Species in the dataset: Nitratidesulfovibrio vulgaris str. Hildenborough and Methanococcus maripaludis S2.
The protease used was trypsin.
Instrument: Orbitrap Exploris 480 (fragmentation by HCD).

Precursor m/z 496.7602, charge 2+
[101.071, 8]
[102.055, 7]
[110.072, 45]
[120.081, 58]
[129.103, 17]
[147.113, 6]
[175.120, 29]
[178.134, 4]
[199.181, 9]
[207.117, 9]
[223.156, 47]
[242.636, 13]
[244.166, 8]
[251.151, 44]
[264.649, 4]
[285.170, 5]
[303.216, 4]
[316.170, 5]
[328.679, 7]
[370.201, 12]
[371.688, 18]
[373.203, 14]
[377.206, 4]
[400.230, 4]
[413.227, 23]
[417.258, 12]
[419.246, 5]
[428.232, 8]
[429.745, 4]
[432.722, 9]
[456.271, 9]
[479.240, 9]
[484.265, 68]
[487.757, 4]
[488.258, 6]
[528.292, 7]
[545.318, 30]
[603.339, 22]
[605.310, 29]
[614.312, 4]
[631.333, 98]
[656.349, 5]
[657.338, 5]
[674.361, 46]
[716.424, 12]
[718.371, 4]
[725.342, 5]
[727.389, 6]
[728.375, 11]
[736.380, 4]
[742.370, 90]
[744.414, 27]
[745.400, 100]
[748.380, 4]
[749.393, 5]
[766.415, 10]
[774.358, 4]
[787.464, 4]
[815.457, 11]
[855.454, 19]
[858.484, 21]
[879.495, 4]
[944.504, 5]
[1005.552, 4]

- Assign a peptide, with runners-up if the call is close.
  HLHGEMLR
Confidence in the match: very strong
Lower-ranked matches: -

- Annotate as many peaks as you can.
  102.055  Imm-E
110.072  Imm-H
175.120  y1
223.156  a2
251.151  b2
370.201  b3-H2O
371.688  y6 2+
419.246  y3
428.232  y7 2+
487.757  precursor-H2O 2+
605.310  y5
725.342  y6-NH3
742.370  y6
855.454  y7
Another precursor seems to contribute: RQQAFIAEQNKR (3+), giving b2 285.170, y2 303.216, b3 413.227, y3 417.258, b4 484.265, y4 545.318, b5 631.333, y5 674.361, b6 744.414, y6 745.400, b7 815.457, y7 858.484, b8 944.504, y8 1005.552